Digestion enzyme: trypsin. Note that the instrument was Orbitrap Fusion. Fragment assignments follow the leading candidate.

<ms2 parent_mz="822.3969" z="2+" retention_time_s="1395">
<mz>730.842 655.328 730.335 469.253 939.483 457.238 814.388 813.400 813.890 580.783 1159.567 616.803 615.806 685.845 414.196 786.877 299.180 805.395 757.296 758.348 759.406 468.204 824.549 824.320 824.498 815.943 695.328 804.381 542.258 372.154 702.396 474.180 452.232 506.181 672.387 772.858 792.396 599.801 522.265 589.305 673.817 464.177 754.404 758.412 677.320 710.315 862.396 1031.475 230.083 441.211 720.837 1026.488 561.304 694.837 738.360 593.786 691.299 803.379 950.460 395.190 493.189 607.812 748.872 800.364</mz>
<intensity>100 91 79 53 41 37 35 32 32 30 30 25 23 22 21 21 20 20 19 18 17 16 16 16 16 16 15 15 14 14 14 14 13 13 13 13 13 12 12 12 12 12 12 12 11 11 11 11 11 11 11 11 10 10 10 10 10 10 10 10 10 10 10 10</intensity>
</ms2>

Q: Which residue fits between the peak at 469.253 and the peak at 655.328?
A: The gap equals 186.075 and corresponds to tryptophan (W), which has a residue mass of 186.079.

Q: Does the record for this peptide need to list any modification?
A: Negative.

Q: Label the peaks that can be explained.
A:
b4	414.196
y4-17	452.232
b5-17	468.204
y4	469.253
b6	542.258
y11^2	615.806
y5	655.328
y13^2	730.335
y13^2 iso1	730.842
y6	754.404
y14^2	786.877
prec-18^2	813.400
prec-17^2	813.890
prec-17^2 iso1	814.388
y8	939.483
y10	1159.567

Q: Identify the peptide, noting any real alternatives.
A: AINDAGYNAVWHGQK (0.99)

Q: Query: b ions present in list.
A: b4 and b6.

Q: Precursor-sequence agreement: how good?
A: Theoretical m/z 822.3999; mass error -3.6 ppm.

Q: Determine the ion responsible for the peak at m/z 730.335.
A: Peak m/z 730.335 -> y13^2: the last 13 residues (NDAGYNAVWHGQK), charge 2+.

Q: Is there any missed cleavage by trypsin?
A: No.